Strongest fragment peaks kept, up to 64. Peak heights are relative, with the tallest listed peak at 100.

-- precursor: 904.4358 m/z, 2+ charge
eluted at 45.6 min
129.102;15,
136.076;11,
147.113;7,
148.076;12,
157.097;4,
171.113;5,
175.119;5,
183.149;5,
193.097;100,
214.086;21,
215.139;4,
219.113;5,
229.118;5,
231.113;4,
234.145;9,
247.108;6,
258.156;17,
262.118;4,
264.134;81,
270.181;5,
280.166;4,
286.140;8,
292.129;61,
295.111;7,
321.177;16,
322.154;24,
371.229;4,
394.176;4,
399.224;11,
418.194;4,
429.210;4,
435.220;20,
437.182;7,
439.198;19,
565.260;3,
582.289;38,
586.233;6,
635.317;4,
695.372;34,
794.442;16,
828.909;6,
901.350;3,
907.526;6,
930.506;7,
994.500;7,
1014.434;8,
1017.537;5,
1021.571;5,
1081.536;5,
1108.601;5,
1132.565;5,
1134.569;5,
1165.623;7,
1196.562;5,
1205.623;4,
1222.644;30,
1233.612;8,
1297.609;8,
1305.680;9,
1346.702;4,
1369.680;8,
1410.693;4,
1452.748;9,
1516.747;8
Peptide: (cam)-YAFM(ox)GGSNLVIFNSSK (0.70); else something unlisted (0.30)
Measured neutral mass: 1806.857 Da
Peak identities:
129.102;15 "y(1)-H2O",
136.076;11 "imm(Y)",
147.113;7 "y(1)",
148.076;12 "none",
157.097;4 "none",
171.113;5 "none",
175.119;5 "none",
183.149;5 "none",
193.097;100 "a(1)",
214.086;21 "none",
215.139;4 "none",
219.113;5 "internal-AF",
229.118;5 "none",
231.113;4 "none",
234.145;9 "y(2)",
247.108;6 "none",
258.156;17 "none",
262.118;4 "internal-FN",
264.134;81 "a(2)",
270.181;5 "none",
280.166;4 "none",
286.140;8 "none",
292.129;61 "b(2)",
295.111;7 "internal-FM(ox)",
321.177;16 "y(3)",
322.154;24 "none",
371.229;4 "none",
394.176;4 "none",
399.224;11 "none",
418.194;4 "y(4)-NH3",
429.210;4 "none",
435.220;20 "y(4)",
437.182;7 "none",
439.198;19 "b(3)",
565.260;3 "y(5)-NH3",
582.289;38 "y(5)",
586.233;6 "b(4)",
635.317;4 "none",
695.372;34 "y(6)",
794.442;16 "y(7)",
828.909;6 "none",
901.350;3 "b(8)",
907.526;6 "y(8)",
930.506;7 "none",
994.500;7 "none",
1014.434;8 "b(9)",
1017.537;5 "none",
1021.571;5 "y(9)",
1081.536;5 "none",
1108.601;5 "y(10)",
1132.565;5 "none",
1134.569;5 "none",
1165.623;7 "y(11)",
1196.562;5 "none",
1205.623;4 "y(12)-NH3",
1222.644;30 "y(12)",
1233.612;8 "none",
1297.609;8 "none",
1305.680;9 "y(13)-CH4SO",
1346.702;4 "none",
1369.680;8 "y(13)",
1410.693;4 "none",
1452.748;9 "y(14)-CH4SO",
1516.747;8 "y(14)"

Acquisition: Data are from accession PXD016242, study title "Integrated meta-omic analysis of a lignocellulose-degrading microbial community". Sample conditions: organism: SEM1b microbial consortium (Ruminiclostridium thermocellum, Coprothermobacter proteolyticus, Methanothermobacter thermautotrophicus and others); material: cells from culture; medium: spruce cellulose medium; time: 23 h. Peptides were generated by digestion with trypsin. MS/MS on Q Exactive, fragmentation by HCD.